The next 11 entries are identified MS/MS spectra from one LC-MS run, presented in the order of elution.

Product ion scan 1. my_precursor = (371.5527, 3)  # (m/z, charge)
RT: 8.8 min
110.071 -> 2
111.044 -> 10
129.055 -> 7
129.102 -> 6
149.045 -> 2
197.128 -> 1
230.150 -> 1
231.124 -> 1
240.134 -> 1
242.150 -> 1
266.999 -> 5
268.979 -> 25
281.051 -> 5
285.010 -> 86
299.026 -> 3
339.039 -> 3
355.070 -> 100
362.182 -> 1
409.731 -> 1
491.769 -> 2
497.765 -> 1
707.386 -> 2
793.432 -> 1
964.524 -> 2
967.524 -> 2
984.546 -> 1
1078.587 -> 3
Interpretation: KTKETKHQI [very likely, 90%]
Formula: C48H85N15O15
Calculated monoisotopic mass: 1111.6350 Da
Error: +1.2 ppm
Intensity explained: 3%
Annotated peaks: Imm-H (110.071); b2 (230.150); y2-H2O (242.150); b8-NH3 (964.524); y8-NH3 (967.524); y8 (984.546)

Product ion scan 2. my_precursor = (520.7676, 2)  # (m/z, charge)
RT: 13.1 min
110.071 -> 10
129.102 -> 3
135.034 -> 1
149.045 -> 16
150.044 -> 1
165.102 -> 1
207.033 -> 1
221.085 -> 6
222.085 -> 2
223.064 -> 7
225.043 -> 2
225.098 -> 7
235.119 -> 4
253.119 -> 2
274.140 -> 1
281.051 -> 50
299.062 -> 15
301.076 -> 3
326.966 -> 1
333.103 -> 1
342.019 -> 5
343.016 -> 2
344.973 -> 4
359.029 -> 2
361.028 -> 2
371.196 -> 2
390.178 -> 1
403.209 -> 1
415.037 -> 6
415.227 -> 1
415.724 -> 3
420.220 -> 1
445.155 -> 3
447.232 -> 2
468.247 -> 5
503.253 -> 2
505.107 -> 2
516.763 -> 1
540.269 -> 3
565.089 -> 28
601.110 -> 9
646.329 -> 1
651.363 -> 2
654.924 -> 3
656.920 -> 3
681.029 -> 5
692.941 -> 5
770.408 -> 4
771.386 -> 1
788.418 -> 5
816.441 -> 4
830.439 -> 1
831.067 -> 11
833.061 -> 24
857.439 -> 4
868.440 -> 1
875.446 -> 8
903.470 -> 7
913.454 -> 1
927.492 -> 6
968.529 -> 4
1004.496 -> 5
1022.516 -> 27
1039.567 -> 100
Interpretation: HSAVKQHSF [very likely, 90%]
Formula: C46H69N15O13
Calculated monoisotopic mass: 1039.5199 Da
Error: +0.7 ppm
Intensity explained: 12%
Annotated peaks: Imm-H (110.071); b2 (225.098); y2 (253.119); y3 (390.178); y5 (646.329); b6 (651.363); b7-H2O (770.408); b7-NH3 (771.386); b7 (788.418); y7 (816.441); b8-H2O (857.439); b8 (875.446); y8 (903.470)

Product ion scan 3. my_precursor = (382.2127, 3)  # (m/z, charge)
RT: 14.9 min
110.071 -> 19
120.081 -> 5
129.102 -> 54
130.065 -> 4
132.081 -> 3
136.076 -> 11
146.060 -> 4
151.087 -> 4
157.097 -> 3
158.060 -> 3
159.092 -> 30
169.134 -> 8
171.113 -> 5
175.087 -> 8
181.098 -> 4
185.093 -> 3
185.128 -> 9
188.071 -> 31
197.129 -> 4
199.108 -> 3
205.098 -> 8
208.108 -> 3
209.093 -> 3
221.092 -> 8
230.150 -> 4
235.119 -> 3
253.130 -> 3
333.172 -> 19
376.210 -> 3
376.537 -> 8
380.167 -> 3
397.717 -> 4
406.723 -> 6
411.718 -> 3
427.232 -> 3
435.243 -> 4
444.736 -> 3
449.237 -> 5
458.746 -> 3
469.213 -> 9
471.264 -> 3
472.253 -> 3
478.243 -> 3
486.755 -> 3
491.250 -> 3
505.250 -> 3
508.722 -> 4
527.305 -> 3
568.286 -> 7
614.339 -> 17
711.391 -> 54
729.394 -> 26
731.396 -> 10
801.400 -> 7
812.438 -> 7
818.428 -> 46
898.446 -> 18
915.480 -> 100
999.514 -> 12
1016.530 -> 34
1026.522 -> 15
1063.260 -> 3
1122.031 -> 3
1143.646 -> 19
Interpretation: KTPSQRNKW [near certain, 99%]
Formula: C50H81N17O14
Calculated monoisotopic mass: 1143.6149 Da
Error: +1.2 ppm
Intensity explained: 49%
Annotated peaks: PS-CO internal (157.097); Imm-W (159.092); PS internal (185.093); b4-NH3^2 (199.108); y1 (205.098); b2 (230.150); parent-H2O^3 (376.210); parent-NH3^3 (376.537); b7-H2O^2 (397.717); b7^2 (406.723); y7-H2O^2 (449.237); QRNK internal (527.305); PSQRNK internal (711.391); y5 (731.396); y6-NH3 (801.400); b7 (812.438); y6 (818.428); y7-NH3 (898.446); y7 (915.480); y8 (1016.530)

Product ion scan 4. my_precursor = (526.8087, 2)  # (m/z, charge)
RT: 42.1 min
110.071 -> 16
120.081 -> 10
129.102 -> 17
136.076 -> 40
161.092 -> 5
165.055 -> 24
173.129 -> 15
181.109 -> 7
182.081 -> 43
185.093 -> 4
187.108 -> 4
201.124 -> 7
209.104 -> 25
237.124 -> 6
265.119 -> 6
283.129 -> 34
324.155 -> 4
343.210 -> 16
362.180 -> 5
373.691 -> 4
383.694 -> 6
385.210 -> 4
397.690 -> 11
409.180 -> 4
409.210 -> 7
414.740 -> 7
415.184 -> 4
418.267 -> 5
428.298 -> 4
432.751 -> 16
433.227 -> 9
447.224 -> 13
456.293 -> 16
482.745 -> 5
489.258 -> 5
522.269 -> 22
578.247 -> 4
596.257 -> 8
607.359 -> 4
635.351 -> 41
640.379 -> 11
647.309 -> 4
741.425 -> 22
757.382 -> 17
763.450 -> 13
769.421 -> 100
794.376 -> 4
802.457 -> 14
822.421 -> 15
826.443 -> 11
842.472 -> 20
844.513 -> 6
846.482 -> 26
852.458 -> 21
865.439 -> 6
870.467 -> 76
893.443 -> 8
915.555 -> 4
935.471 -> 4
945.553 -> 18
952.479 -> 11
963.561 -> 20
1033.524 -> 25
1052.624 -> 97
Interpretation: HAAELIKTVA [near certain, 99%]
Formula: C47H81N13O14
Calculated monoisotopic mass: 1051.6026 Da
Error: +0.2 ppm
Intensity explained: 22%
Annotated peaks: Imm-H (110.071); a2 (181.109); b2 (209.104); AAEL internal (385.210); b4 (409.180); y4 (418.267); b8^2 (432.751); b5 (522.269); a6 (607.359); b6 (635.351); b7 (763.450); y8 (844.513); b8-H2O (846.482); y9 (915.555); b9-H2O (945.553); b9 (963.561)
Apparently also in the isolation window: VSRIPSETY [z=2] - y1 (182.081); b2 (187.108); y2 (283.129); b3 (343.210); b4 (456.293); y5 (596.257); b6 (640.379); b7 (769.421); y7 (865.439); b8 (870.467); y8 (952.479)

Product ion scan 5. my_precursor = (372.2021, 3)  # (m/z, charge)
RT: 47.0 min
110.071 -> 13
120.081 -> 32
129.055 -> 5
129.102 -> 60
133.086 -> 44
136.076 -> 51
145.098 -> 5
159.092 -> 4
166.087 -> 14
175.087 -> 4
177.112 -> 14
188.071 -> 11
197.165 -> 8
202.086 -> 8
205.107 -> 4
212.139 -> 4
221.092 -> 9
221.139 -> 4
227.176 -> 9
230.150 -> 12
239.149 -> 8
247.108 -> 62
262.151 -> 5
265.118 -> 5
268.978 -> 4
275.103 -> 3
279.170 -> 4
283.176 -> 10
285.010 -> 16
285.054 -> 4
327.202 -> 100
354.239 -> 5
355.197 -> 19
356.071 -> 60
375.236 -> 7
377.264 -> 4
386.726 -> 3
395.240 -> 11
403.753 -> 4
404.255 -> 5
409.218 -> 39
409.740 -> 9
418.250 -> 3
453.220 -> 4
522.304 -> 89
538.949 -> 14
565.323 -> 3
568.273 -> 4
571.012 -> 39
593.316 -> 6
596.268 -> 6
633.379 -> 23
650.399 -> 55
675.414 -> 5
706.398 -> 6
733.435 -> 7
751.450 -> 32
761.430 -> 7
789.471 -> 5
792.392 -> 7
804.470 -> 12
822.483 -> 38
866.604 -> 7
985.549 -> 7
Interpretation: EYATKISRF [near certain, 99%]
Formula: C51H79N13O15
Calculated monoisotopic mass: 1113.5819 Da
Error: +2.3 ppm
Intensity explained: 38%
Annotated peaks: Imm-F (120.081); Imm-Y (136.076); y1 (166.087); a2 (265.118); b2-H2O (275.103); y3 (409.218); y4 (522.304); y5-NH3 (633.379); y5 (650.399); y6-H2O (733.435); y6 (751.450); y7-H2O (804.470); y7 (822.483); y8 (985.549)

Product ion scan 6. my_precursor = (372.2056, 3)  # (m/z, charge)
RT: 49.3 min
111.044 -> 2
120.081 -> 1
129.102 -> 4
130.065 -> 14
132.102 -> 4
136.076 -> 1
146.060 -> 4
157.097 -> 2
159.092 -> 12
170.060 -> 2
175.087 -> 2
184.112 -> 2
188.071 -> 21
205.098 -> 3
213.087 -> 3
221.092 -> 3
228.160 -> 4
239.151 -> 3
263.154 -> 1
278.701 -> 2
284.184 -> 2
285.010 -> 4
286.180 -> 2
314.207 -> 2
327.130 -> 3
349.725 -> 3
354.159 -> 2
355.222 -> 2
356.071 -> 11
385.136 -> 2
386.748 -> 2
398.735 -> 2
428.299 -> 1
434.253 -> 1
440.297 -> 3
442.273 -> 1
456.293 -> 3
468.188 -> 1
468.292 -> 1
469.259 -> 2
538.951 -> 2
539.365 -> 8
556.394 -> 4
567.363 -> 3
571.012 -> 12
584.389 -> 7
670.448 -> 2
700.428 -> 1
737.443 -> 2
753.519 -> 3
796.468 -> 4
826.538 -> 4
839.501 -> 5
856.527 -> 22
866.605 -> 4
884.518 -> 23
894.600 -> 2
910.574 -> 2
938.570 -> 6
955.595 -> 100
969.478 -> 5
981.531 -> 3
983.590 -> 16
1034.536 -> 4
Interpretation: KTRVVPDNW [very likely, 90%]
Formula: C50H79N15O14
Calculated monoisotopic mass: 1113.5931 Da
Error: +1.7 ppm
Intensity explained: 11%
Annotated peaks: Imm-W (159.092); y1 (205.098); b5-NH3^2 (284.184); b7^2 (398.735); b4-NH3 (468.292); a5 (556.394); b5-NH3 (567.363); b5 (584.389); b7 (796.468); y8-NH3 (969.478)

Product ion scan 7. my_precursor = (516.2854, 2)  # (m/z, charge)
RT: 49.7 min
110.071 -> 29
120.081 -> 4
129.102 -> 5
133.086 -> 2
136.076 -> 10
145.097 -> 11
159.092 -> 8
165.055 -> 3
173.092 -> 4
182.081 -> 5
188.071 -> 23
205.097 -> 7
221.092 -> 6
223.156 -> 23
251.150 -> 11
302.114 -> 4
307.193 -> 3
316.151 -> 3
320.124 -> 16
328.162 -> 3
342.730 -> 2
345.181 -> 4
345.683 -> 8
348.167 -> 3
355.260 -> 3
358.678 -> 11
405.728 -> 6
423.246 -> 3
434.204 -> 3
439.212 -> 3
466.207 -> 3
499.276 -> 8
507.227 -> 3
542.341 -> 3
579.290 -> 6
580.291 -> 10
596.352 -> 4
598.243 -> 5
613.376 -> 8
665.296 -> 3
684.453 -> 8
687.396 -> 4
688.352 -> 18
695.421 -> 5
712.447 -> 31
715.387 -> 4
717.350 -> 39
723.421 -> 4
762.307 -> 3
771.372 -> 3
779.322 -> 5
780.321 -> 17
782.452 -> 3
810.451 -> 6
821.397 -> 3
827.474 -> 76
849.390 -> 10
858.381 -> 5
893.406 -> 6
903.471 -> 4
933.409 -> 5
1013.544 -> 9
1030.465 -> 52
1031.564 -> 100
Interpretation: KGRTVAVDW [near certain, 99%]
Formula: C46H74N14O13
Calculated monoisotopic mass: 1030.5560 Da
Error: +0.3 ppm
Intensity explained: 41%
Annotated peaks: Imm-W (159.092); y1 (205.097); y2-H2O (302.114); b6^2 (307.193); y2 (320.124); b8-NH3^2 (405.728); b5 (542.341); b6-NH3 (596.352); b6 (613.376); a7 (684.453); b7-NH3 (695.421); b7 (712.447); b8-NH3 (810.451); b8 (827.474); y8 (903.471); parent (1031.564)

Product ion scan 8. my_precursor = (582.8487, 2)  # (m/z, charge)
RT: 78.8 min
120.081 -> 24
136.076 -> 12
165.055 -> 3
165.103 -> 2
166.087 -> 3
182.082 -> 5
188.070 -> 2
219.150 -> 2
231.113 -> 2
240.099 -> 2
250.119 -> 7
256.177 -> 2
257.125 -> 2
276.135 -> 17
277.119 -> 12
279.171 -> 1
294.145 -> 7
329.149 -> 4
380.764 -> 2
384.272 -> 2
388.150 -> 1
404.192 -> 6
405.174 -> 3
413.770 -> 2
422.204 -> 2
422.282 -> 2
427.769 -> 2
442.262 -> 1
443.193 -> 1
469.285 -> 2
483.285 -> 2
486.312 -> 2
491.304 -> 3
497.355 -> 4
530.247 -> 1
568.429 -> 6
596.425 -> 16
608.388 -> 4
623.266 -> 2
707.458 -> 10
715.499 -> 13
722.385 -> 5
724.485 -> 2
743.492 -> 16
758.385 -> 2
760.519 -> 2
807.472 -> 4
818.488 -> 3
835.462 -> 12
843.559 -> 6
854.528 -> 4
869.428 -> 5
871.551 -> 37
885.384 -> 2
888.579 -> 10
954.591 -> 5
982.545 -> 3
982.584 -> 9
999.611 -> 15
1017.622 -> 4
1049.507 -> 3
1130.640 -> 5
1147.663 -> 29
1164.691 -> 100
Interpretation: RVKLVFQQF [near certain, 99%]
Formula: C56H89N15O12
Calculated monoisotopic mass: 1163.6815 Da
Error: +1.1 ppm
Intensity explained: 64%
Annotated peaks: Imm-F (120.081); y1 (166.087); b2 (256.177); y2-H2O (276.135); y2-NH3 (277.119); y2 (294.145); b3 (384.272); y3-H2O (404.192); y3-NH3 (405.174); y3 (422.204); b7-NH3^2 (427.769); b8-H2O^2 (491.304); b4 (497.355); a5 (568.429); b5 (596.425); a6 (715.499); b6 (743.492); a7 (843.559); b7-NH3 (854.528); b7 (871.551); b8-NH3 (982.584); b8 (999.611); parent (1164.691)

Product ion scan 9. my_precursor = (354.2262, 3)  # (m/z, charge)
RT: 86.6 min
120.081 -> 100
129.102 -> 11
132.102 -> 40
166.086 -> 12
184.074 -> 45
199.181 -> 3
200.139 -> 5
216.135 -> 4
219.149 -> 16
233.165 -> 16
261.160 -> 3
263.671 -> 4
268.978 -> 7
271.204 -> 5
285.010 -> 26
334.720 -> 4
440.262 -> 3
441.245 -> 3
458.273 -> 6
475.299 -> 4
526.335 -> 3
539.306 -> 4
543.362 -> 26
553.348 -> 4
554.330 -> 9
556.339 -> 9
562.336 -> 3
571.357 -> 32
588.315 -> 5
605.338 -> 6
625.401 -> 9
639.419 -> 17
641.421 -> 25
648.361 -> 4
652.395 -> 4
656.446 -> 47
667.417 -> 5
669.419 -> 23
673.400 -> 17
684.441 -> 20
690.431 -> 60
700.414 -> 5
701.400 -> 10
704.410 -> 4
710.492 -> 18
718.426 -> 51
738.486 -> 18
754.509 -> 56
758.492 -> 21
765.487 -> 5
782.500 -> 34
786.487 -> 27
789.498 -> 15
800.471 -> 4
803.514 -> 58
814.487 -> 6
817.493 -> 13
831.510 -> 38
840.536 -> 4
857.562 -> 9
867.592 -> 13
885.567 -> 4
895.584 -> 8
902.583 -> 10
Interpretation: RTRAALLLF [near certain, 99%]
Formula: C49H85N15O11
Calculated monoisotopic mass: 1059.6553 Da
Error: +1.4 ppm
Intensity explained: 34%
Annotated peaks: Imm-F (120.081); y1 (166.086); y2-H2O (261.160); b5-NH3 (539.306); a6 (641.421); b6-NH3 (652.395); b6 (669.419); a7 (754.509); b7 (782.500); y7-NH3 (786.487); y7 (803.514); a8 (867.592); b8 (895.584)

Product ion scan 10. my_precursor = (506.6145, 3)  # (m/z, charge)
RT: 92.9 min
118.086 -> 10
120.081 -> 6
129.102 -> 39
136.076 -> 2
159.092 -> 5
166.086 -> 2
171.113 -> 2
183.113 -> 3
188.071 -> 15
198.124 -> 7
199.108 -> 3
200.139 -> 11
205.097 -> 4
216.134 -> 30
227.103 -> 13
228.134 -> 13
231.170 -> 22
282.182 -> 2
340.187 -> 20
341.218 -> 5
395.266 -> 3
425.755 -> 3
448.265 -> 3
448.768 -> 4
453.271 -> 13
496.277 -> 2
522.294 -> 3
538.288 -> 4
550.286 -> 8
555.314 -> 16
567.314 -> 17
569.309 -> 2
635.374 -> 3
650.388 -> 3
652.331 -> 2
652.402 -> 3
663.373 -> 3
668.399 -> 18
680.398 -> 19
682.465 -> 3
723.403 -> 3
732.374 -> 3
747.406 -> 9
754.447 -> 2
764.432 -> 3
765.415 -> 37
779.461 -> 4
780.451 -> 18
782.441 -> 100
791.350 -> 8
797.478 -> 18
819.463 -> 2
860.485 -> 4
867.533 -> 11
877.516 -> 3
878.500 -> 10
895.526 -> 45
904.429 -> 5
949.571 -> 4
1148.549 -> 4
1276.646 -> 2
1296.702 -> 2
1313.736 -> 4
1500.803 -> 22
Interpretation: KLKPFIDREWW [very likely, 90%]
Formula: C75H108N18O16
Calculated monoisotopic mass: 1516.8191 Da
Error: +1.7 ppm
Intensity explained: 6%
Annotated peaks: Imm-F (120.081); Imm-W (159.092); y1 (205.097); y5 (791.350); y6 (904.429); y8 (1148.549); y9 (1276.646); b10-NH3 (1296.702); b10 (1313.736)

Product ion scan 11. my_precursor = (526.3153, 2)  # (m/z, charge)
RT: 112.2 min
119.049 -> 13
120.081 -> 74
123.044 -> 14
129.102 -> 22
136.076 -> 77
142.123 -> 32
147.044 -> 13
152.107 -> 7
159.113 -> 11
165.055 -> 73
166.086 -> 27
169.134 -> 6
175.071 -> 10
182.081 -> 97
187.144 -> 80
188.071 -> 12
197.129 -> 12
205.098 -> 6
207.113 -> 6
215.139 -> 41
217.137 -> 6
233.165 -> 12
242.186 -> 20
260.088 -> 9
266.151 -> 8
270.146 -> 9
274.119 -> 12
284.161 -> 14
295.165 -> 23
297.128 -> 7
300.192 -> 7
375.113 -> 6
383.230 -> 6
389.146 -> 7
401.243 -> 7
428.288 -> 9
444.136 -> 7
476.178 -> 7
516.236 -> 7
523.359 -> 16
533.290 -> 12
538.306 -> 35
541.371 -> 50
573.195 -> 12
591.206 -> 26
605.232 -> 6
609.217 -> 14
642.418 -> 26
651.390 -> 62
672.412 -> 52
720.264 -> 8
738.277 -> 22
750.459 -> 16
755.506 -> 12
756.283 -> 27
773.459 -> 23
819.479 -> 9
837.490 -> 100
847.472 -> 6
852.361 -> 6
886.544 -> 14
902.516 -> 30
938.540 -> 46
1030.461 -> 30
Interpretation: ITSVIKLMF [near certain, 99%]
Formula: C50H86N10O12S
Calculated monoisotopic mass: 1050.6147 Da
Error: +1.2 ppm
Intensity explained: 41%
Annotated peaks: Imm-F (120.081); y1 (166.086); a2 (187.144); b2-H2O (197.129); b2 (215.139); b3-H2O (284.161); y2 (297.128); SVI internal (300.192); b4-H2O (383.230); b4 (401.243); SVIK internal (428.288); y4 (538.306); b6 (642.418); y5 (651.390); y6 (750.459); b7 (755.506); y7-H2O (819.479); y7 (837.490); b8 (886.544); y8 (938.540)

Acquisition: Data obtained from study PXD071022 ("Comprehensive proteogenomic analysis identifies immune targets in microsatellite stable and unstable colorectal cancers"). Source species: Homo sapiens. Experimental condition: material: primary tumor tissue (colon); clinical group: colorectal adenocarcinoma; extract: HLA class I peptides (W6/32 immunoprecipitation). Keep in mind that nobody digested this sample with a protease before measuring it. For these measurements the instrument was Orbitrap Ascend.